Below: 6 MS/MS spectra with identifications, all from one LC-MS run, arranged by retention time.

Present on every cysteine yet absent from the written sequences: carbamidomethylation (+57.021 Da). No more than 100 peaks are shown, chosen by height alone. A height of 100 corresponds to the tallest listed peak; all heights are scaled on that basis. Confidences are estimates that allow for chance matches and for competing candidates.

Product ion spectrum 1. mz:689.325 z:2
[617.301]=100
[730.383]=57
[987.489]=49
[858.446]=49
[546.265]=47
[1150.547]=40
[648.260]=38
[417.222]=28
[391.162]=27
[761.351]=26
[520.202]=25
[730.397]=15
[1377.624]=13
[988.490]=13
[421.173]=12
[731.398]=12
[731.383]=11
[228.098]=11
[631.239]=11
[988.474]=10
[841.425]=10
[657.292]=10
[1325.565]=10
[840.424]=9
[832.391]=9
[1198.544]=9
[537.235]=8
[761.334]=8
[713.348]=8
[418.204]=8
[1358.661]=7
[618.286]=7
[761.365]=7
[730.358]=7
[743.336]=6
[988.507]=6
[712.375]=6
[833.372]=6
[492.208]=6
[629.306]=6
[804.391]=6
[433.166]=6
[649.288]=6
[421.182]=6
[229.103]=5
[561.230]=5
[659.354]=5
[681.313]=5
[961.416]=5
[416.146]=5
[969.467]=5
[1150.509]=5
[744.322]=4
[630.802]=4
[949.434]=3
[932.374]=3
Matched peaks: b4 at 391.162, y4 at 546.265, y5 at 617.301, b8-H2O at 743.336, b8 at 761.351, a9 at 804.391, b9 at 832.391, y9-H2O at 969.467, y9 at 987.489, y9 isotope at 988.490
First choice: GAFDDLAAADQQR (0.90)
Monoisotopic mass: 1376.6321 Da

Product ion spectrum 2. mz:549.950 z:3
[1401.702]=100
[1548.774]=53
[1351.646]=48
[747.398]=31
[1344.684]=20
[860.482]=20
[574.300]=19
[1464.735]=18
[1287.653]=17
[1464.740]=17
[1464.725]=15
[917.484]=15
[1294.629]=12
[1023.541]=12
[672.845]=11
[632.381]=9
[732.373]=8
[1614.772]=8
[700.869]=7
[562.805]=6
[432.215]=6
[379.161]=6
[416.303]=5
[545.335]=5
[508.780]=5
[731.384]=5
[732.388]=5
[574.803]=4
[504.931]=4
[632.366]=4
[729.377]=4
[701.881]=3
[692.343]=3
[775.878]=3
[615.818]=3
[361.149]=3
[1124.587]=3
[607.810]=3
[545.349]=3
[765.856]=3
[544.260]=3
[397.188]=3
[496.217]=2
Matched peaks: internal GGYT at 379.161, y3 at 416.303, y4 at 545.335, y9 2+ at 562.805, y5 at 632.366, y11 2+ at 672.845, y12-H2O 2+ at 692.343, y6-H2O at 729.377, y6 at 747.398, y7 at 860.482, y8 at 1023.541, y9 at 1124.587, y10 at 1287.653, y11 at 1344.684, y12 at 1401.702, y13 at 1548.774
First choice: VFGGYTYLDSEIRK (0.99)
Monoisotopic mass: 1646.8304 Da

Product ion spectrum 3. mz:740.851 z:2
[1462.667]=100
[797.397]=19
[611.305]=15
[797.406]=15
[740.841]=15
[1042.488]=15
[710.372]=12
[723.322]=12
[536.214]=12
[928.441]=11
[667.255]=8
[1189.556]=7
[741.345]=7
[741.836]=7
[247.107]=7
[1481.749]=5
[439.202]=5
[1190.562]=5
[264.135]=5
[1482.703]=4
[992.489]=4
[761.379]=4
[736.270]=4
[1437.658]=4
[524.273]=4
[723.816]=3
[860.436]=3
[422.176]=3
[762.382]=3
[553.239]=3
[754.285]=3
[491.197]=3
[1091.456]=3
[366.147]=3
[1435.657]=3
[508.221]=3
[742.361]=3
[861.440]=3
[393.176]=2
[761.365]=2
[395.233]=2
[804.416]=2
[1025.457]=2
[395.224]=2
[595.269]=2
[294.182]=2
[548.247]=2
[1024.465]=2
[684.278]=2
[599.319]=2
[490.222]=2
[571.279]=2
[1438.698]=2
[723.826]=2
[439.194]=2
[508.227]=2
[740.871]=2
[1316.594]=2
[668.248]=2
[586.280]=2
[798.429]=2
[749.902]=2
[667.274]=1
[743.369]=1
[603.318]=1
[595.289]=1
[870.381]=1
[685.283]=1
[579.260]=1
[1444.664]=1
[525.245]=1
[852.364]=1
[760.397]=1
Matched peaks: a2 at 264.135, y2 at 294.182, y3 at 395.233, b3-NH3 at 422.176, b3 at 439.202, y4 at 524.273, a4 at 525.245, b4-NH3 at 536.214, b4 at 553.239, y10-H2O 2+ at 586.280, y10 2+ at 595.289, y5 at 611.305, b5-NH3 at 667.255, b5 at 684.278, b5 isotope at 685.283, y6 at 710.372, parent 2+ at 740.841, parent 2+ isotope at 741.345, b6-NH3 at 754.285, y7 at 797.406, b7-H2O at 852.364, b7 at 870.381, y8 at 928.441, y9-NH3 at 1025.457, y9 at 1042.488, y10 at 1189.556, y10 isotope at 1190.562
First choice: QYFNMSVSETFK (0.90)
Monoisotopic mass: 1479.6704 Da

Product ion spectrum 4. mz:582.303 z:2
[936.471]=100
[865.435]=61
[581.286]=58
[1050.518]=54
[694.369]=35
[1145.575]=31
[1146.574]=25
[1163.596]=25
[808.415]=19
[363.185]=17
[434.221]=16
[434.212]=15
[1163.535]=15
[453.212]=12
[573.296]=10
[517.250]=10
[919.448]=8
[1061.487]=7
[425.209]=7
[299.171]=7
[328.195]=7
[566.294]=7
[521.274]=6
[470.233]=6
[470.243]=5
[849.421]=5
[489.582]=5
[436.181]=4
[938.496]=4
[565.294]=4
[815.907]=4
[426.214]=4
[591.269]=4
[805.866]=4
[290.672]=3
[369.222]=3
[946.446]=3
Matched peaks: b3 at 299.171, y3 at 363.185, y4 at 434.221, b5-NH3 at 453.212, b5 at 470.233, y10-NH3 2+ at 517.250, b6-NH3 at 566.294, parent-H2O 2+ at 573.296, y6 at 694.369, y7 at 808.415, y8 at 865.435, y9-NH3 at 919.448, y9 at 936.471, y10 at 1050.518, parent at 1163.596
First choice: INAGNLFAGMR (0.99)
Monoisotopic mass: 1162.5917 Da

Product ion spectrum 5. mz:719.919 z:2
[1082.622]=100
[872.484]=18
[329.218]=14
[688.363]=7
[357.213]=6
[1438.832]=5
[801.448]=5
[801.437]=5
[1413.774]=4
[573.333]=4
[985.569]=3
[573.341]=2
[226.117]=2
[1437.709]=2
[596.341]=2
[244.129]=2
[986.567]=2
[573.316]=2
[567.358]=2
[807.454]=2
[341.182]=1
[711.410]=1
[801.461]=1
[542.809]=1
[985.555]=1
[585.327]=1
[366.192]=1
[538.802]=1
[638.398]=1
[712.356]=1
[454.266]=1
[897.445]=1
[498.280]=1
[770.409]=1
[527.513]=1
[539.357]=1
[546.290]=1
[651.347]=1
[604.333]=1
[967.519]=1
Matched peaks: b3-H2O at 226.117, b3 at 244.129, a4 at 329.218, b4 at 357.213, b5 at 454.266, y5 at 573.333, y6 at 688.363, parent-NH3 2+ at 711.410, y7 at 801.448, y8 at 872.484, y9 at 985.569, y9 isotope at 986.567, y10 at 1082.622, parent at 1438.832
First choice: VSGIPLALDGDLIR (0.99)
Monoisotopic mass: 1437.8191 Da

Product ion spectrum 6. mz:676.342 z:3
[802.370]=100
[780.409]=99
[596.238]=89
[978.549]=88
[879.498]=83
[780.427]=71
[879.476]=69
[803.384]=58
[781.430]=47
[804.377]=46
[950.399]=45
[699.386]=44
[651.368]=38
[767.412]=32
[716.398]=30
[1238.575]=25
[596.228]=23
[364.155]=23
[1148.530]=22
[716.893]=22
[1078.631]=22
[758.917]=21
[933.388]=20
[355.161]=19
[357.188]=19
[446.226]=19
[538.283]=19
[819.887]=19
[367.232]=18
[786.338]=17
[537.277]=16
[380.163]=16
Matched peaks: internal PEQ at 355.161, b3 at 364.155, internal FMT at 380.163, b5 at 596.238, y5 at 651.368, y12 2+ at 716.398, y12 2+ isotope at 716.893, y6 at 780.409, y7 at 879.476, b8 at 950.399, y8 at 978.549, b10 at 1148.530
First choice: SEFMTPEQVVVEYVELK (0.90)
Monoisotopic mass: 2025.9969 Da

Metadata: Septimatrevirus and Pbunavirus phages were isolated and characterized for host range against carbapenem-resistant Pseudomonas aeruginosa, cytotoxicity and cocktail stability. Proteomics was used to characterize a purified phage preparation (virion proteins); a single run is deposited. Proteins extracted in SDT buffer at 95°C, FASP digestion with trypsin, peptides extracted with formic acid/acetonitrile into PEG-preloaded vials; nanoLC (RSLC, 2-column, 108 min) DDA on timsTOF HT. Protease: trypsin. Spectra were acquired on timsTOF HT.